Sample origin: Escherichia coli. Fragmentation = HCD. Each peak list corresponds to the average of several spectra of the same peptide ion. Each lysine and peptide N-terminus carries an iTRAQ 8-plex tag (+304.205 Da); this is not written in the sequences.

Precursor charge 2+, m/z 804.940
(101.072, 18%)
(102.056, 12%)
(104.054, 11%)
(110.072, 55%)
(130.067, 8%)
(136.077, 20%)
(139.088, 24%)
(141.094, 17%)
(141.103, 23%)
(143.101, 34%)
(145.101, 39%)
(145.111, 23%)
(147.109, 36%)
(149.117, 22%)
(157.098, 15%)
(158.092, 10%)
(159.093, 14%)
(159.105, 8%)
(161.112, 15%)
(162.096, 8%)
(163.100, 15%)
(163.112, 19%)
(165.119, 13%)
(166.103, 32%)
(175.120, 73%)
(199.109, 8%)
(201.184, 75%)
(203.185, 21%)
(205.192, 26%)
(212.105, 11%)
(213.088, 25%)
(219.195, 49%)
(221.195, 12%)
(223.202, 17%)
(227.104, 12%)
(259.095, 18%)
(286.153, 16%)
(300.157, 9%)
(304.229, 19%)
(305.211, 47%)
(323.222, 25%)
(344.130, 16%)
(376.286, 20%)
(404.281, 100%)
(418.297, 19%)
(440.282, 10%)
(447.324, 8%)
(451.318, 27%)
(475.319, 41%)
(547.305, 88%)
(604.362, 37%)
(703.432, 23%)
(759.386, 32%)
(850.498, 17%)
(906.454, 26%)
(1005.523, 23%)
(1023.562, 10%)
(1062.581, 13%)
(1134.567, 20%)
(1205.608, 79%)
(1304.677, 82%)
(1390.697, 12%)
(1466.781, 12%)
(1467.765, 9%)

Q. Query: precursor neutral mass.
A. The expression (m/z − 1.00728) × 2 evaluates to 1607.865 Da.

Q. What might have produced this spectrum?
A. {"VAEVFPDMIQR": "very high"}

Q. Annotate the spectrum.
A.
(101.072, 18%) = imm(Q)
(102.056, 12%) = imm(E)
(104.054, 11%) = imm(M)
(110.072, 55%) = ?
(130.067, 8%) = ?
(136.077, 20%) = ?
(139.088, 24%) = ?
(141.094, 17%) = ?
(141.103, 23%) = ?
(143.101, 34%) = ?
(145.101, 39%) = ?
(145.111, 23%) = ?
(147.109, 36%) = ?
(149.117, 22%) = ?
(157.098, 15%) = ?
(158.092, 10%) = y1-NH3
(159.093, 14%) = ?
(159.105, 8%) = ?
(161.112, 15%) = ?
(162.096, 8%) = ?
(163.100, 15%) = ?
(163.112, 19%) = ?
(165.119, 13%) = ?
(166.103, 32%) = ?
(175.120, 73%) = y1
(199.109, 8%) = ?
(201.184, 75%) = ?
(203.185, 21%) = ?
(205.192, 26%) = ?
(212.105, 11%) = ?
(213.088, 25%) = ?
(219.195, 49%) = ?
(221.195, 12%) = ?
(223.202, 17%) = ?
(227.104, 12%) = ?
(259.095, 18%) = ?
(286.153, 16%) = y2-NH3
(300.157, 9%) = AEV internal
(304.229, 19%) = ?
(305.211, 47%) = cleaved tag
(323.222, 25%) = ?
(344.130, 16%) = PDM internal
(376.286, 20%) = a1
(404.281, 100%) = b1
(418.297, 19%) = ?
(440.282, 10%) = ?
(447.324, 8%) = a2
(451.318, 27%) = ?
(475.319, 41%) = b2
(547.305, 88%) = y4
(604.362, 37%) = b3
(703.432, 23%) = b4
(759.386, 32%) = y6
(850.498, 17%) = b5
(906.454, 26%) = y7
(1005.523, 23%) = y8
(1023.562, 10%) = ?
(1062.581, 13%) = b7
(1134.567, 20%) = y9
(1205.608, 79%) = y10
(1304.677, 82%) = ?
(1390.697, 12%) = ?
(1466.781, 12%) = ?
(1467.765, 9%) = ?